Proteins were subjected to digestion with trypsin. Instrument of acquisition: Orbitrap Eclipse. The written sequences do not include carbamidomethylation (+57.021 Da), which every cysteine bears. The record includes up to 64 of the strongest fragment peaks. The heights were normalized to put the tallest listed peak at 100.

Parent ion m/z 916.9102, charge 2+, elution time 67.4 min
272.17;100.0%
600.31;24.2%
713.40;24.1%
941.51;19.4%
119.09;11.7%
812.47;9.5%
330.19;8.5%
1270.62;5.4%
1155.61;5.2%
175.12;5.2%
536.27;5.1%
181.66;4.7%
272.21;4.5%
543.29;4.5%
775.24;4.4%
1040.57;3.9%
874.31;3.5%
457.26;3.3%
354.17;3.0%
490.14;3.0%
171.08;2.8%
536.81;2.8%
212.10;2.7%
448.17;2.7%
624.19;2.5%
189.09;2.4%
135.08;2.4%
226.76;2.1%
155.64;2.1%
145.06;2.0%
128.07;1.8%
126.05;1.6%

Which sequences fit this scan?
STGSDDDDVEVIGGVDPR
Confidence: 0.99

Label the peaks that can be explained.
int GS at 145.06, b2-H2O at 171.08, y1 at 175.12, b2 at 189.09, y2 at 272.17, b5 at 448.17, y5 at 543.29, y6 at 600.31, y7 at 713.40, b8-H2O at 775.24, y8 at 812.47, b9-H2O at 874.31, y9 at 941.51, y10 at 1040.57, y11 at 1155.61, y12 at 1270.62

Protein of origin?
Bacterial proteasome activator (bpa, P9WKX3), residues 6 to 23.